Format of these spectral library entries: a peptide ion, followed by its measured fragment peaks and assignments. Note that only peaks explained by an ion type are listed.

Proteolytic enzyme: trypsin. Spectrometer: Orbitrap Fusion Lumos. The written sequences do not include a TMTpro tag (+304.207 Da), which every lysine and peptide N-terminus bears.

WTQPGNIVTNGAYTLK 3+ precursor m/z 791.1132
136.075 4 immonium Y
172.071 3 internal-GN
216.098 3 internal-TN
243.108 3 internal-NGA
269.124 31 internal-PGN
273.119 9 internal-TNG
305.214 5 intact tag
344.155 3 internal-TNGA
372.187 4 internal-VTNG
382.208 9 internal-PGNI
451.319 57 y1+
463.300 3 a1+
481.277 4 internal-PGNIV
491.293 14 b1+
564.403 34 y2+
574.332 3 b2-H2O+
592.341 16 b2+
665.450 38 y3+
692.405 8 y10++
702.389 11 b3-H2O+
720.399 100 b3+
810.506 3 y4-H2O+
828.514 34 y4+
874.475 7 b5+
899.550 6 y5+
956.574 9 y6+
960.520 3 a6+
988.515 31 b6+
1070.617 5 y7+
1073.602 3 a7+
1101.600 18 b7+
1154.638 4 y8-NH3+
1171.661 8 y8+
1200.665 9 b8+
Match confidence: secure

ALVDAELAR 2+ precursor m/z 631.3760
175.119 21 y1+
201.087 2 internal-AE
229.130 6 y2-NH3+
246.156 3 y2+
305.215 3 intact tag
314.171 2 internal-AEL
316.114 3 internal-DAE
342.214 5 y3-NH3+
348.257 3 a1+
359.240 21 y3+
376.252 13 b1+
415.182 1 internal-VDAE
429.197 2 internal-DAEL
461.340 2 a2+
488.283 3 y4+
489.336 11 b2+
542.293 2 y5-NH3+
559.320 100 y5+
588.404 8 b3+
622.372 2 precursor-H2O++
657.321 3 y6-NH3+
674.347 7 y6+
703.432 33 b4+
774.470 12 b5+
875.516 3 a6+
886.500 14 y8+
903.511 31 b6+
1016.595 6 b7+
Match confidence: secure

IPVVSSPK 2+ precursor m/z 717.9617
197.128 3 internal-PV
296.196 3 internal-PVV
305.214 20 intact tag
383.229 1 internal-PVVS
390.303 43 a1+
418.298 100 b1+
451.319 5 y1+
470.260 1 internal-PVVSS
509.317 2 y7++
515.349 2 b2+
548.372 54 y2+
586.425 2 a3+
614.419 11 b3+
617.394 1 y3-H2O+
635.404 15 y3+
704.423 2 y4-H2O+
713.487 7 b4+
722.435 24 y4+
800.518 4 b5+
821.504 15 y5+
869.540 2 b6-H2O+
887.551 5 b6+
920.570 3 y6+
999.613 3 y7-H2O+
1017.624 66 y7+
Match confidence: secure

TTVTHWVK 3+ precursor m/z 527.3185
110.071 69 immonium H
159.092 25 immonium W
211.119 3 internal-TH-CO
239.114 4 internal-TH
296.151 6 internal-HW-CO
305.215 9 intact tag
324.145 4 internal-HW
360.224 3 y3-NH3++
406.262 7 b1+
413.741 14 b5-H2O++
422.746 28 b5++
437.268 6 y4++
451.320 100 y1+
507.310 23 b2+
515.786 7 b6++
550.388 69 y2+
578.384 9 a3+
606.376 40 b3+
689.415 36 b4-H2O+
707.426 77 b4+
736.467 38 y3+
844.486 13 b5+
873.527 6 y4+
Match confidence: secure

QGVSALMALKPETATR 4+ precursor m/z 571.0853
175.118 11 y1+
305.213 36 intact tag
347.204 6 y3+
433.271 21 b1+
448.251 18 y4+
490.292 41 b2+
546.395 7 internal-LK
553.827 28 y7++
561.368 11 a3+
589.361 29 b3+
610.367 31 y8++
617.430 17 internal-ALK
645.888 48 y9++
657.319 10 y6-NH3+
658.382 34 b4-H2O+
674.343 100 y6+
676.393 25 b4+
711.406 42 y10++
729.420 10 b5-H2O+
747.428 65 b5+
767.949 16 y11++
846.980 11 y13++
860.515 37 b6+
Match confidence: secure

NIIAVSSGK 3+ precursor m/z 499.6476
175.071 2 internal-SS
240.134 3 internal-AVS-H2O
258.144 2 internal-AVS
289.186 1 y3-H2O++
298.190 2 y3++
305.214 4 intact tag
332.701 2 y4-H2O++
419.257 33 b1+
451.320 21 y1+
504.346 14 a2+
508.341 38 y2+
532.341 100 b2+
577.362 3 y3-H2O+
595.373 27 y3+
617.429 3 a3+
645.425 43 b3+
664.396 3 y4-H2O+
682.405 36 y4+
688.467 3 a4+
716.462 61 b4+
781.473 5 y5+
815.532 3 b5+
852.511 4 y6+
884.550 2 b6-H2O+
Match confidence: secure